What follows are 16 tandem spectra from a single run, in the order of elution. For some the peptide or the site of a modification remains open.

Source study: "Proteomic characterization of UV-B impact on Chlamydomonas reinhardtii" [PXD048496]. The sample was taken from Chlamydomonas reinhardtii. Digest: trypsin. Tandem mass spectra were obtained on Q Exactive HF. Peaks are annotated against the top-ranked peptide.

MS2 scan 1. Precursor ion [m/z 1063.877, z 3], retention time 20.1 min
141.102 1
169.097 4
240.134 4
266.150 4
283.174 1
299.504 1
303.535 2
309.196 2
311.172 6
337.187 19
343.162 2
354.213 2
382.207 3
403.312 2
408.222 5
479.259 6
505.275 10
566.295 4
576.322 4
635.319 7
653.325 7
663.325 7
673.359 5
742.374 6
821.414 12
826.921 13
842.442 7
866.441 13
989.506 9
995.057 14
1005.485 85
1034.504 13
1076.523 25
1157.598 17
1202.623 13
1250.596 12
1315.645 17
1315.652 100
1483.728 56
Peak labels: y14 = 1315.652, y10 = 1005.485, y16 = 1483.728, y11 = 1076.523, int. APAP = 337.187, b15 = 1202.623, b11 = 866.441, y8 = 821.414, int. PAPAPA = 505.275, y6 = 663.325, b6 = 479.259, y16^2+ = 742.374, b4 = 311.172, int. PAPAA = 408.222, int. AP = 169.097, int. AAP = 240.134, int. PAP = 266.150, b5 = 382.207, a5 = 354.213, int. VQD = 343.162, a4 = 283.174, int. AP-CO = 141.102
Putative IDs:
  AAAPAPAASSAPAPAPAPAPAPAPAAAPSSASVQDSK [strong, 90%]
Protein match: Rhodanese domain-containing protein (CHLRE_05g247450v5, A0A2K3DS48)

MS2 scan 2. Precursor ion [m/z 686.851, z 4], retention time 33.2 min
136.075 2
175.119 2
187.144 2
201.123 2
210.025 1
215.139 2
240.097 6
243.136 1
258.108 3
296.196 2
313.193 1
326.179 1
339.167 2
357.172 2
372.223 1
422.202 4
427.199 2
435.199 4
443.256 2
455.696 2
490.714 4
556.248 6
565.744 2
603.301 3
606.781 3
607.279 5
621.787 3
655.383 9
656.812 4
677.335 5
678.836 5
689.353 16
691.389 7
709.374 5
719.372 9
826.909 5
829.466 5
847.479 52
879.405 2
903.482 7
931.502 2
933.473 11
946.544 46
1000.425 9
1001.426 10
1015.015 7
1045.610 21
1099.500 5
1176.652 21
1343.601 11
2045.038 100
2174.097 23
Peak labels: y18 = 2045.038, y8 = 847.479, y9 = 946.544, y19 = 2174.097, y10 = 1045.610, y11 = 1176.652, b11-NH3 = 1343.601, y6 = 691.389, b2-H2O = 240.097, b2 = 258.108, int. TL-CO = 187.144, b3 = 357.172, int. TL = 215.139, immonium Y = 136.075, int. VT = 201.123, b3-H2O = 339.167, y4 = 372.223, int. LE = 243.136
Putative IDs:
  EQVTLEPYERDHAMVVGVYRPAGK [strong, 90%]
Protein match: rRNA 2'-O-methyltransferase fibrillarin (CHLRE_02g077300v5, A8IA86)

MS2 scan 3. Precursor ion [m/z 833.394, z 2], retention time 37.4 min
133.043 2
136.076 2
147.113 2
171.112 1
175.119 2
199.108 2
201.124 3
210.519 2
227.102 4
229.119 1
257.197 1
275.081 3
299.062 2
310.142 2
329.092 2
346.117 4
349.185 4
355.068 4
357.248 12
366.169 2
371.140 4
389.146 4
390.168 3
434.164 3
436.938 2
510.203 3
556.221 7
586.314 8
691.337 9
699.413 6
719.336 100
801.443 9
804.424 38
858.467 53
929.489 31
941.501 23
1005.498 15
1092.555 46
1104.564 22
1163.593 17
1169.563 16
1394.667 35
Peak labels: y12^2+ = 719.336, y9 = 1092.555, y8 = 929.489, y10 = 1163.593, y3 = 357.248, y5 = 586.314, b5-H2O = 556.221, y6 = 699.413, b3-H2O = 371.140, int. C(+57.02)NA = 346.117, b3 = 389.146, int. C(+57.02)N = 275.081, a2 = 201.124, immonium C(cam) = 133.043, y1 = 147.113, immonium Y = 136.076, b2 = 229.119
Putative IDs:
  EVC(+57.02)NAYTELNDPLK [very strong, 99%]
Protein match: Lysine--tRNA ligase (CHLRE_03g160500v5, A8J7C8)
Another precursor seems to contribute: IGTPEYM(+15.99)GPELISSR, charge 2, m/z 833.41; its peaks: b2 = 171.112, y1 = 175.119, y3 = 349.185, y7 = 801.443, y8 = 858.467, y9 = 1005.498, y12 = 1394.667

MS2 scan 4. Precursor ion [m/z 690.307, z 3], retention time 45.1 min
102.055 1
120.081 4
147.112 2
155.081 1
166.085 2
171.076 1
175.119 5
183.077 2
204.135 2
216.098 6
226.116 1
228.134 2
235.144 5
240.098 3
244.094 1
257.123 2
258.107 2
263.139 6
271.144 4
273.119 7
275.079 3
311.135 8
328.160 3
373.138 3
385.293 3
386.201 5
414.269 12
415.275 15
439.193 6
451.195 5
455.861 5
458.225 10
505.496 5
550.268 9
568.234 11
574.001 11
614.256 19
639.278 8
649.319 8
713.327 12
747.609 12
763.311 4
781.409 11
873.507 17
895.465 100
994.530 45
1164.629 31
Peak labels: y4 = 614.256, y5 = 713.327, b5 = 568.234, b3 = 311.135, b6 = 639.278, b4 = 439.193, y1 = 175.119, y3 = 451.195, immonium F = 120.081, b2 = 183.077, a2 = 155.081, immonium E = 102.055
Putative IDs:
  (-17.03)-QAQQEAEAAFGNGAVYM(+15.99)ER [very strong, 99%]
Protein match: Biotin carboxylase (CHLRE_08g359350v5, A0A2K3DGE7)
Another precursor seems to contribute: NTGLVNSLTAYAR, charge 2, m/z 690.37; its peaks: b2 = 216.098, b3 = 273.119, b4 = 386.201, y8 = 895.465, y9 = 994.530, y11 = 1164.629

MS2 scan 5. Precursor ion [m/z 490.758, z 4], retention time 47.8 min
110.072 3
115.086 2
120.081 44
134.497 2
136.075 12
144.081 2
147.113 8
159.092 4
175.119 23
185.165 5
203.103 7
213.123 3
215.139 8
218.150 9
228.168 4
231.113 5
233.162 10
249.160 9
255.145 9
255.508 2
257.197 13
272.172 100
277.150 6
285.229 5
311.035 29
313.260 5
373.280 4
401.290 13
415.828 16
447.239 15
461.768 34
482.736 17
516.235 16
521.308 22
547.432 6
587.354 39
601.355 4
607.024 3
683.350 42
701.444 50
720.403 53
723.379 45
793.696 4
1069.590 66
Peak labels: y2 = 272.172, b10 = 1069.590, immonium F = 120.081, b9^2+ = 461.768, y1 = 175.119, y4 = 516.235, y2-NH3 = 255.145
Putative IDs:
  KPARPPGFAFVEFEDPR [strong, 90%]
Protein match: RRM domain-containing protein (CHLRE_06g278239v5, A8J8W6)

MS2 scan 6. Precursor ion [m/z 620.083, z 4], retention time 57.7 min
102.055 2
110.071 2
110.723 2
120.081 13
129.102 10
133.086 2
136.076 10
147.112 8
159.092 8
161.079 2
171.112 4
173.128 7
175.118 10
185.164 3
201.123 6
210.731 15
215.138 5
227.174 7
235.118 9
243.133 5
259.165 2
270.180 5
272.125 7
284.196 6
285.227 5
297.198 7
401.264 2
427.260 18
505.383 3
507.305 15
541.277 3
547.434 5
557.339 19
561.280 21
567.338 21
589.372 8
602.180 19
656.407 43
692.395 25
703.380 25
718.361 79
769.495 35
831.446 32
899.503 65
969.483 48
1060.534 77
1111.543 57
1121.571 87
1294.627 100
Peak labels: y11 = 1294.627, y6 = 718.361, y7 = 831.446, b4 = 427.260, immonium F = 120.081, y1 = 175.118, immonium H = 110.071
Putative IDs:
  GQKIPLFSAAGLPHNDIAAQIC(+57.02)R [strong, 90%]
Protein match: Vacuolar proton pump subunit B (CHLRE_02g076350v5, A8IA45)

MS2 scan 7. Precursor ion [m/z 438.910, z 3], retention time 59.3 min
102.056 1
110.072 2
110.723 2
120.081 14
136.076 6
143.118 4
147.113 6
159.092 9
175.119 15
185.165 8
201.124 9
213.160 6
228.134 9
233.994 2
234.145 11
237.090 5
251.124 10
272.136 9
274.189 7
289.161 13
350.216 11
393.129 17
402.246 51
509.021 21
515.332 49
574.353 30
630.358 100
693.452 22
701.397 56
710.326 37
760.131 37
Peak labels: y5 = 630.358, y6 = 701.397, y3 = 402.246, y4 = 515.332, y1 = 175.119, y2 = 289.161, y2-NH3 = 272.136, int. LN = 228.134, immonium W = 159.092, a2 = 185.165, b2 = 213.160
Putative IDs:
  VLNTWADIINR [very strong, 99%]
Protein match: Photosystem II protein D1 (psbA, P07753)

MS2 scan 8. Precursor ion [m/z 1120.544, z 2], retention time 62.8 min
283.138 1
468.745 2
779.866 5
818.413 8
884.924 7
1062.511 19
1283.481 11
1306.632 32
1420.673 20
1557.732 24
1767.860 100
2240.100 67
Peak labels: y16 = 1767.860, y12 = 1306.632, y14 = 1557.732, y13 = 1420.673, y10 = 1062.511
Putative IDs:
  GVGC(+57.02)VPIHNLMEDAATAEISR [strong, 90%]
Protein match: Malate synthase (MS1, Q6X898)

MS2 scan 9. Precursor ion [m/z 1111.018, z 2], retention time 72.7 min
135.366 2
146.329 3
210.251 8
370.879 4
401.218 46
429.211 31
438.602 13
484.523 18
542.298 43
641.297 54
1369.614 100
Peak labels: y5 = 641.297, a4 = 401.218, b5 = 542.298, b4 = 429.211
Putative IDs:
  (-17.03)-QFGIIVM(+15.99)TTSAGIM(+15.99)DHEEAR [weak, 60%]
  anything else [weak, 40%]

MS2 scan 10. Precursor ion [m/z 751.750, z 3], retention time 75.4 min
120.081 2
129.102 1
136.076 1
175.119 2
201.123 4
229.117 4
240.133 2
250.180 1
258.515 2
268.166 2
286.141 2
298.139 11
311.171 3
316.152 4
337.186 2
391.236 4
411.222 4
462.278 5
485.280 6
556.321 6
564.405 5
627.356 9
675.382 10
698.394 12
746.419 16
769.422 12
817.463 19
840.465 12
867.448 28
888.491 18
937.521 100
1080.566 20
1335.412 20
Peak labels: y11 = 937.521, y8 = 698.394, y9 = 769.422, y10 = 840.465, b3-H2O = 298.139, y7 = 627.356, y6 = 556.321, y5 = 485.280, int. PPPV = 391.236, b2 = 229.117, b3 = 316.152, a2 = 201.123, b4-H2O = 411.222, int. AAAP = 311.171, int. AAP = 240.133, int. PVA = 268.166, y1 = 175.119
Putative IDs:
  DLSLPPPVAAAAAAAPAAAAAPAAAR [strong, 90%]
Protein match: Eukaryotic translation initiation factor 3 subunit L (CHLRE_17g697450v5, A0A2K3CNQ0)

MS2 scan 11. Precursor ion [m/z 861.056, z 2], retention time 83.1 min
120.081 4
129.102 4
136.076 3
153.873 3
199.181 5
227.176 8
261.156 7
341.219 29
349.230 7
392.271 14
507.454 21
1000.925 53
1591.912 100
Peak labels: b3 = 341.219, b2 = 227.176, y2 = 261.156, a2 = 199.181, y1-H2O = 129.102
Putative IDs:
  LINLLGVKQLIVGVNK [weak, 60%]
  anything else [weak, 40%]

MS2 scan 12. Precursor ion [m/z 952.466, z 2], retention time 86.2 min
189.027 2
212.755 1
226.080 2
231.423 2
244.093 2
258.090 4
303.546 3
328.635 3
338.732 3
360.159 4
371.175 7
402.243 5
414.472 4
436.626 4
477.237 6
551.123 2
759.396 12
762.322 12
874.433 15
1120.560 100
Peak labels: y10 = 1120.560, y8 = 874.433, y7 = 759.396, int. PC(+57.02)L = 371.175, y4 = 402.243, int. PC(+57.02) = 258.090, b2 = 244.093, b2-H2O = 226.080
Putative IDs:
  ENAPC(+57.02)LVFVDEIDAVGR [strong, 90%]
Protein match: AAA+ ATPase domain-containing protein (CHLRE_17g720050v5, A8J6C7)

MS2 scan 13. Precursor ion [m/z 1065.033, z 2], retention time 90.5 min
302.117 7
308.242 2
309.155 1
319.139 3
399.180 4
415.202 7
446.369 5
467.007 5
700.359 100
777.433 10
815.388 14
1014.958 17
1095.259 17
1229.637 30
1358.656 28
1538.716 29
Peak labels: y6 = 700.359, y11 = 1229.637, y12 = 1358.656, y7 = 815.388, int. IPGM(+15.99) = 415.202, int. PGM(+15.99) = 302.117
Putative IDs:
  GIPGM(+15.99)LWETSLLDPEEGIR [weak, 60%]
  anything else [weak, 40%]

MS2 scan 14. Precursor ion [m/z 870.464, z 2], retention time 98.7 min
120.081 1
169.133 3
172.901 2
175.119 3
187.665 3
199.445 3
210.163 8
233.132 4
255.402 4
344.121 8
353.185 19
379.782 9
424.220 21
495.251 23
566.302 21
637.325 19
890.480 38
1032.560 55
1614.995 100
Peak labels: y11 = 1032.560, y9 = 890.480, b5 = 495.251, b4 = 424.220, b6 = 566.302, b7 = 637.325, b3 = 353.185, y1 = 175.119, immonium F = 120.081
Putative IDs:
  (-17.03)-QQLAAAAAAAAAGQLGAFR [strong, 90%]
Protein match: Uncharacterized protein (CHLRE_09g416000v5, A0A2K3DFZ6)

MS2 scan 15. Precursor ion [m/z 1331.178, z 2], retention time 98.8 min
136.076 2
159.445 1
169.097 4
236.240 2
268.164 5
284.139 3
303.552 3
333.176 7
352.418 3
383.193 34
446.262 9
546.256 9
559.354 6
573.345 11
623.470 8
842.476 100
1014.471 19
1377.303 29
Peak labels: y7 = 842.476, int. PAVD = 383.193, y4 = 446.262, y3 = 333.176, y5 = 559.354, int. PAV = 268.164, int. PA = 169.097, int. PW = 284.139, immonium Y = 136.076
Putative IDs:
  GIYPAVDPLESTSTM(+15.99)LQPWILGEK [weak, 60%]
  anything else [weak, 40%]

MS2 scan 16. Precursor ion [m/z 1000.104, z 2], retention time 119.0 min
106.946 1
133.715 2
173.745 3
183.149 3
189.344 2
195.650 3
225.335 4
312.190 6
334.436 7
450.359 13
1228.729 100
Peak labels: y12 = 1228.729
Putative IDs:
  VIFLGQLPSGLLLVTGPFK [weak, 60%]
  anything else [weak, 40%]